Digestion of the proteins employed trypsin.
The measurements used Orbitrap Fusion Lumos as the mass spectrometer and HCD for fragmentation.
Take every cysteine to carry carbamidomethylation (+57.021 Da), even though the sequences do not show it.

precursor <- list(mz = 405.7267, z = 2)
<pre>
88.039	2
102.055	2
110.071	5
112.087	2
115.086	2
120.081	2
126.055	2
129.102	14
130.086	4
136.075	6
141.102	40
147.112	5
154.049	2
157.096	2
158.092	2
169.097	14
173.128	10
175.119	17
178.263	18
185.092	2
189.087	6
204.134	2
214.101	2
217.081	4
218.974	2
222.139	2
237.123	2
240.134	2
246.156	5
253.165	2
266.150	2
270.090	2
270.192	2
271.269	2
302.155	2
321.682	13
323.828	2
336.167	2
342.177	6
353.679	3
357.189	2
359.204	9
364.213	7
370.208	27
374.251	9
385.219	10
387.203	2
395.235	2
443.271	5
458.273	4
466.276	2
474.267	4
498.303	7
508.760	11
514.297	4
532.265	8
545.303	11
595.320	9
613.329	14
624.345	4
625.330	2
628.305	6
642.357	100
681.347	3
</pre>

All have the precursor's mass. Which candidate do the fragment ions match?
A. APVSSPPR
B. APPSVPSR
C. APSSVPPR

The answer is B. b and y ions that find a matching peak: 5 for A, 9 for B and 5 for C.

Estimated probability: 99%
Assignments:
mz,ion
112.087,imm. R-NH3
141.102,a_2+
157.096,int(PS-CO)
158.092,y_1-NH3+
169.097,b_2+
175.119,y_1+
185.092,int(PS)
266.150,b_3+
321.682,y_6++
342.177,y_3-NH3+
359.204,y_3+
370.208,y_7++
458.273,y_4+
545.303,y_5+
624.345,y_6-H2O+
625.330,y_6-NH3+
642.357,y_6+